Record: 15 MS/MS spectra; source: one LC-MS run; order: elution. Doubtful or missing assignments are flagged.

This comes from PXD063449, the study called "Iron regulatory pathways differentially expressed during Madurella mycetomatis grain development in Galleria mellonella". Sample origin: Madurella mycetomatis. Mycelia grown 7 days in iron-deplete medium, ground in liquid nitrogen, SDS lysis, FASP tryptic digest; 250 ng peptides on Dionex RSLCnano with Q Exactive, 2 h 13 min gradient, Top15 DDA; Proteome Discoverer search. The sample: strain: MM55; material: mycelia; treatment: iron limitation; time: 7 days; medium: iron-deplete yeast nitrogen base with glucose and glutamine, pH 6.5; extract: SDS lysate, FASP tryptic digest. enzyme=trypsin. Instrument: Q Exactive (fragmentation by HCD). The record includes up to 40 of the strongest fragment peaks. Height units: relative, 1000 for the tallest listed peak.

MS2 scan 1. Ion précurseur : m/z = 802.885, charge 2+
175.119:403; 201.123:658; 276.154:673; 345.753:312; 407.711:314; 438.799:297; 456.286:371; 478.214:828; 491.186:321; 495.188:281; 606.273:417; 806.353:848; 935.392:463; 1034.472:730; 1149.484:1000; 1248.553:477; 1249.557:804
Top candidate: DIKVDVEAEQSDEK
Est. probability: 99%
PTMs: none | Order not fixed by the main ion series: D1-K3, A8-E9, S11-D12, E13-K14
Assigned peaks:
a2: 201.123
y2: 276.154
b4: 456.286
y4: 478.214
y5: 606.273
y7: 806.353
y8: 935.392
y9: 1034.472
y10: 1149.484
y11: 1248.553

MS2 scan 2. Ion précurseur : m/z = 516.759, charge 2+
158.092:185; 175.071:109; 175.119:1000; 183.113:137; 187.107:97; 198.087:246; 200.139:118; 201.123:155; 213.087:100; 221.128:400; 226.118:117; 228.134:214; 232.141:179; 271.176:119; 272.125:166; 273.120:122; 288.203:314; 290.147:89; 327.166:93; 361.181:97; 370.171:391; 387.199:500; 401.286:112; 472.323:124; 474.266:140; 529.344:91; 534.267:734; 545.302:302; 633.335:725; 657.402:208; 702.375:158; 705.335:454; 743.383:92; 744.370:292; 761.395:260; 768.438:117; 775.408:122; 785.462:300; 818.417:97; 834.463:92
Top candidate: GDVQVFPDR
Est. probability: 99%
PTMs: none | Order not fixed by the main ion series: G1-V3
Assigned peaks:
y1-NH3: 158.092
y1: 175.119
internal-VQ-CO: 200.139
internal-PD: 213.087
internal-VQ: 228.134
b3: 272.125
y2-NH3: 273.120
y2: 290.147
y3-NH3: 370.171
y3: 387.199
y4: 534.267
y5: 633.335
y6-NH3: 744.370
y6: 761.395

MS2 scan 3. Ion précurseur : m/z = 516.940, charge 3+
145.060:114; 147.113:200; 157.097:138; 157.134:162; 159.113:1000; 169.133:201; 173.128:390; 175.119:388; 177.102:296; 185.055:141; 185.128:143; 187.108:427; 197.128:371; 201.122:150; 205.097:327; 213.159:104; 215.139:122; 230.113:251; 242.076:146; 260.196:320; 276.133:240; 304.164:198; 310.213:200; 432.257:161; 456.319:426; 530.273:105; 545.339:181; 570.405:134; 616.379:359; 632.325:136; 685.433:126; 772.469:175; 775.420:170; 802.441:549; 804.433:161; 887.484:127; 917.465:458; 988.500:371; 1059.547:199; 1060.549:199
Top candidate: SVVGFAADGEALKER
Est. probability: 99%
PTMs: none | Order not fixed by the main ion series: S1-V2, G4-F5, G9-E10
Assigned peaks:
internal-VG: 157.097
internal-AL-CO: 157.134
a2: 159.113
y1: 175.119
internal-GF-CO: 177.102
internal-AL: 185.128
b2: 187.108
internal-GF: 205.097
internal-GFA: 276.133
y2: 304.164
y3: 432.257
y10++: 530.273
y4: 545.339
y5: 616.379
y12++: 632.325
y7: 802.441
y8: 917.465
y9: 988.500
y10: 1059.547
y10 iso1: 1060.549

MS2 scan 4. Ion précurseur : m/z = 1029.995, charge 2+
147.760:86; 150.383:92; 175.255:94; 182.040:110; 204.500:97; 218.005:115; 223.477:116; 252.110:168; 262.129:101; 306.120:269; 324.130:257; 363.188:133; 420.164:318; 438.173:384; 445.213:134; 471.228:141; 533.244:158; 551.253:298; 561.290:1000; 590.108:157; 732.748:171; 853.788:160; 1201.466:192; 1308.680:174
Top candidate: EGHNILDLQQFSDPTSEK picked at isotope +1
Est. probability: 90%
PTMs: none | Order not fixed by the main ion series: E1-H3, L6-D13, P14-T15, S16-K18
Assigned peaks:
internal-HN: 252.110
b3-H2O: 306.120
b3: 324.130
y3: 363.188
b4-H2O: 420.164
b4: 438.173
b5-H2O: 533.244
b5: 551.253
y5: 561.290

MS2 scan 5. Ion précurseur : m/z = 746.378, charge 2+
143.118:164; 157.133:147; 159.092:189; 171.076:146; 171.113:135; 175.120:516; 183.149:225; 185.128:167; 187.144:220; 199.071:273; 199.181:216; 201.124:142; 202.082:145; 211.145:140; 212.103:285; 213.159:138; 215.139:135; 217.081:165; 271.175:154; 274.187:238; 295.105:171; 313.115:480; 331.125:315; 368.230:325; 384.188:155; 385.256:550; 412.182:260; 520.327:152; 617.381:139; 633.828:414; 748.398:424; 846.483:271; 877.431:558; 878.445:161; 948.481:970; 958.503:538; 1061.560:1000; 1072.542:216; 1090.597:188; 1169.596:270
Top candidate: ESNVLAEFSEPIR picked at isotope +1
Est. probability: 99%
PTMs: none | Order not fixed by the main ion series: E1-S2, F8-E10, P11-I12
Assigned peaks:
internal-LA-CO: 157.133
y1: 175.120
internal-PI-CO: 183.149
internal-LA: 185.128
b2-H2O: 199.071
internal-SN: 202.082
internal-PI: 211.145
internal-VL: 213.159
b2: 217.081
y2-NH3: 271.175
b3-H2O: 313.115
b3: 331.125
y3-NH3: 368.230
y3: 385.256
b4-H2O: 412.182
y6: 748.398
y7: 877.431
y8: 948.481
y9: 1061.560

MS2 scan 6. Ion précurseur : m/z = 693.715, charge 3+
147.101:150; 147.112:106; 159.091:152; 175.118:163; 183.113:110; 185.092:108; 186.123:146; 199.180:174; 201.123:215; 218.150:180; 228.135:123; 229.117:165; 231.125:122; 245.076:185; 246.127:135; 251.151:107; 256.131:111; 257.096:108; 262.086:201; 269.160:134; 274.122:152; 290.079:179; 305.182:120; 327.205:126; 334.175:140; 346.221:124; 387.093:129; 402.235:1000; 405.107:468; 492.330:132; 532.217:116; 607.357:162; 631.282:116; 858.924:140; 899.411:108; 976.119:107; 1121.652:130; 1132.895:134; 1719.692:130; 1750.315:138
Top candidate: IC[Carbamidomethyl]EDILNVLDKHLIPSAK picked at isotope +1
Est. probability: 90%
PTMs: carbamidomethylation on C2 | Order not fixed by the main ion series: I1-C2, E3-I14
Assigned peaks:
y1: 147.112
y2-NH3: 201.123
y2: 218.150
a2: 246.127
internal-PSA: 256.131
b2: 274.122
y3: 305.182
internal-LNV: 327.205
y4: 402.235
internal-C[Carbamidomethyl]ED: 405.107
internal-KHLI: 492.330

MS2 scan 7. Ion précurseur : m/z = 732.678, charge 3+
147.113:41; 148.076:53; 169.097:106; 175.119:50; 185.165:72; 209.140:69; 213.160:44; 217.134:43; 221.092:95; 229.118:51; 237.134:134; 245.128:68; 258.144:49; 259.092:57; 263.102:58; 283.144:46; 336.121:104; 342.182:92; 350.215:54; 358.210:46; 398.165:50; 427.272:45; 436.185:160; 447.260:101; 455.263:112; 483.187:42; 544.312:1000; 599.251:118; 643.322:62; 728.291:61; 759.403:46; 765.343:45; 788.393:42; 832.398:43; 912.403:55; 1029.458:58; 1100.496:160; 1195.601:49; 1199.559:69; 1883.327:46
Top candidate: YGDFYLVHVATSLEYC[Carbamidomethyl]EK picked at isotope +2
Est. probability: 99%
PTMs: carbamidomethylation on C16 | Order not fixed by the main ion series: Y1-G2, Y5-H8, T11-L13, C16-E17
Assigned peaks:
y1: 147.113
b2: 221.092
y2-H2O: 258.144
b3: 336.121
y3: 436.185
b4: 483.187
y4: 599.251
y5: 728.291
y8: 1029.458
y9: 1100.496
y10: 1199.559

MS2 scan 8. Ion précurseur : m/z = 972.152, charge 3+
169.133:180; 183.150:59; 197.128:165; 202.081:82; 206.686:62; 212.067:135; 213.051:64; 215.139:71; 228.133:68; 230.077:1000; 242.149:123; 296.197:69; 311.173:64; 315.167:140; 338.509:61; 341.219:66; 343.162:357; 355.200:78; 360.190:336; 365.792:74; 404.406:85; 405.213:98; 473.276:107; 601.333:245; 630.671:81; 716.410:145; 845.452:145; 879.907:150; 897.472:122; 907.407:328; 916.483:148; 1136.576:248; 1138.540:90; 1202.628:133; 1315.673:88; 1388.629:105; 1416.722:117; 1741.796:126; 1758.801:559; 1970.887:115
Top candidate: DNLLPVYLQVPSGEHDGYAEGAVVNTR picked at isotope +1
Est. probability: 90%
PTMs: none | Order not fixed by the main ion series: D1-N2, L4-V10, P11-E14, H15-D16, G17-Y18, G21-R27
Assigned peaks:
internal-PV-CO: 169.133
internal-PV: 197.128
a2: 202.081
b2-H2O: 212.067
b2-NH3: 213.051
internal-NL: 228.133
b2: 230.077
internal-LQ: 242.149
a3: 315.167
internal-NLL: 341.219
b3: 343.162
internal-PVY: 360.190
internal-YLQ: 405.213
internal-LPVY: 473.276
internal-PVYLQ: 601.333
y7: 716.410
y8: 845.452
y17++: 879.907
y9: 916.483
y11: 1136.576
y13: 1388.629
y17-NH3: 1741.796
y17: 1758.801

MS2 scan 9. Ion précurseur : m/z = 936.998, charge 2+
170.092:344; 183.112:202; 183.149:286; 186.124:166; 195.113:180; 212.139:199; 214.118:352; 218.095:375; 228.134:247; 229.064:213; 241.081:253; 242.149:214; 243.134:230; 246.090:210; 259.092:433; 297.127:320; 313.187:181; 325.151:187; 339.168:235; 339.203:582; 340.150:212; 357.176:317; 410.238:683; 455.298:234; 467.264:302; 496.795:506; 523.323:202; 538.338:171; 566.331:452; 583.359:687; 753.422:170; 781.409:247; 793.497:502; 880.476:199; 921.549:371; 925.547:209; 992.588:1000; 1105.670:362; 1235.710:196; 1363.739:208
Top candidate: KLNVQPIQAIEEVNMF
Est. probability: 99%
PTMs: none | Order not fixed by the main ion series: K1-V4, P6-I7, V13-N14, M15-F16
Assigned peaks:
internal-NV-CO: 186.124
internal-NV: 214.118
internal-NM-CO: 218.095
internal-LN: 228.134
internal-EE-H2O: 241.081
internal-IQ: 242.149
internal-IE: 243.134
internal-NM: 246.090
internal-EE: 259.092
y2: 297.127
internal-IQA: 313.187
b3-NH3: 339.203
internal-PIQA: 410.238
b4: 455.298
internal-QPIQ: 467.264
b9++: 496.795
internal-PIQAI: 523.323
b5-NH3: 566.331
b5: 583.359
b7: 793.497
b8: 921.549
b9: 992.588
b10: 1105.670
b12: 1363.739

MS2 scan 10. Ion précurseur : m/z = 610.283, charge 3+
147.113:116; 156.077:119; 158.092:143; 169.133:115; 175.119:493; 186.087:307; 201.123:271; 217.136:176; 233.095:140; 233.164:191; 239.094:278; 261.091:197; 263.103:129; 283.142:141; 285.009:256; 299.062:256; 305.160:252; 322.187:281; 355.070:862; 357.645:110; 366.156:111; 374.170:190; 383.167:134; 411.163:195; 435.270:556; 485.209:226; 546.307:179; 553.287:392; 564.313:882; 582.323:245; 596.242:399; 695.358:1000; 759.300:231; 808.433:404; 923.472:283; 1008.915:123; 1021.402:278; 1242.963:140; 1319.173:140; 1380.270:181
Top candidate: GDTHGQYFDLMELFR
Est. probability: 99%
PTMs: none | Order not fixed by the main ion series: G1-H4, G5-Q6
Assigned peaks:
y1-NH3: 158.092
y1: 175.119
internal-GQ: 186.087
internal-ME-CO: 233.095
internal-ME: 261.091
internal-FD: 263.103
y2-NH3: 305.160
y2: 322.187
a4: 383.167
b4: 411.163
y3: 435.270
y4-H2O: 546.307
y4: 564.313
b6: 596.242
y5: 695.358
b7: 759.300
y6: 808.433
y7: 923.472
b9: 1021.402

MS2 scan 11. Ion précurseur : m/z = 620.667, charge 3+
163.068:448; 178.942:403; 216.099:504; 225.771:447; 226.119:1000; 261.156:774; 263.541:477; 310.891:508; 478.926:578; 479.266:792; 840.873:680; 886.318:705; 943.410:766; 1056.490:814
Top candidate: NEDELRDALLLVFANK
Est. probability: 90%
PTMs: none | Order not fixed by the main ion series: N1-A8, L10-V12, F13-A14, N15-K16
Assigned peaks:
a2: 216.099
y2: 261.156
y4: 479.266
b8: 943.410
b9: 1056.490

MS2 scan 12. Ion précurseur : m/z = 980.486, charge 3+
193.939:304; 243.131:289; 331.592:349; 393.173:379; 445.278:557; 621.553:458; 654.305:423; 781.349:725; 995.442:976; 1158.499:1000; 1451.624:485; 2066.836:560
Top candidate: HAGLTEGDVDYYEINEAFSVVALANIK picked at isotope +1
Est. probability: 55%
Assigned peaks:
y4: 445.278
b8: 781.349
b10: 995.442
b11: 1158.499

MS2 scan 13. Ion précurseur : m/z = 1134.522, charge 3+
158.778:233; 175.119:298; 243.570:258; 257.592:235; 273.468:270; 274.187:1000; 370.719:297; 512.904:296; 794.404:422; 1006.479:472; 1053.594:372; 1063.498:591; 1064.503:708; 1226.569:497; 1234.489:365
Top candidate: LVGVEMDPVLPYN[Deamidated]EYYEYYGPDYELDVR
Est. probability: 35%
Other possibilities: LVGVEMDPVLPYNEYYEYYGPDYELDVR picked at isotope +1 (confidence 25%)
Either deamidation, or the instrument picked a heavier isotope.
Assigned peaks under the best match:
y1: 175.119
y2: 274.187
y6: 794.404
y8: 1006.479
y9: 1063.498
y9 iso1: 1064.503
y10: 1226.569

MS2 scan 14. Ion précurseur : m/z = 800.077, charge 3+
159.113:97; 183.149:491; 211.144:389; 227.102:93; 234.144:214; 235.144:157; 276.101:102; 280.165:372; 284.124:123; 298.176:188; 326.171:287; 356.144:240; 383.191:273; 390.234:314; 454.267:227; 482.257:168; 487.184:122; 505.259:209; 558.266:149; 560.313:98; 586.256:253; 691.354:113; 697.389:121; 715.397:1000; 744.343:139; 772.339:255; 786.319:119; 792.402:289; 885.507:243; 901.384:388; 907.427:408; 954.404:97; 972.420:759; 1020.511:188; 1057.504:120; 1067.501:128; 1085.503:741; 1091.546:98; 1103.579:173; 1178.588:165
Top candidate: SVFDHWEALPLSMGLPLDGVSK
Est. probability: 99%
PTMs: none | Order not fixed by the main ion series: S1-H5, P10-L11, S12-M13, G14-L15, P16-L17, G19-V20, S21-K22
Assigned peaks:
a2: 159.113
internal-LP-CO: 183.149
internal-LP: 211.144
y2: 234.144
internal-SMG: 276.101
internal-PLS-H2O: 280.165
internal-PLS: 298.176
internal-PLD: 326.171
internal-PLDG: 383.191
y4: 390.234
internal-PLDGV: 482.257
y5: 505.259
a5: 558.266
b5: 586.256
y7-H2O: 697.389
y7: 715.397
a6: 744.343
b6: 772.339
y9: 885.507
b7: 901.384
b8-H2O: 954.404
b8: 972.420
a9: 1057.504
b9-H2O: 1067.501
b9: 1085.503
y11: 1103.579

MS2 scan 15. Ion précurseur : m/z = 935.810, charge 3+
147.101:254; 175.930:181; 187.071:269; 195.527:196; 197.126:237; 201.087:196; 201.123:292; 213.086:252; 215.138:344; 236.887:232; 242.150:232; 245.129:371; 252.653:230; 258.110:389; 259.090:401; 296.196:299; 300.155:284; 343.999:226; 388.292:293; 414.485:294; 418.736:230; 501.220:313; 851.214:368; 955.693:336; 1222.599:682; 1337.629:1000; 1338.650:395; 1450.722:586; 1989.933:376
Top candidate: LGEAGILSLEEEIIDATTEEGMDKLK picked at isotope +1
Est. probability: 60%
Assigned peaks:
internal-AGI: 242.150
internal-GEA: 258.110
b3: 300.155
y3: 388.292
internal-LEEE: 501.220
y11: 1222.599
y12: 1337.629
y13: 1450.722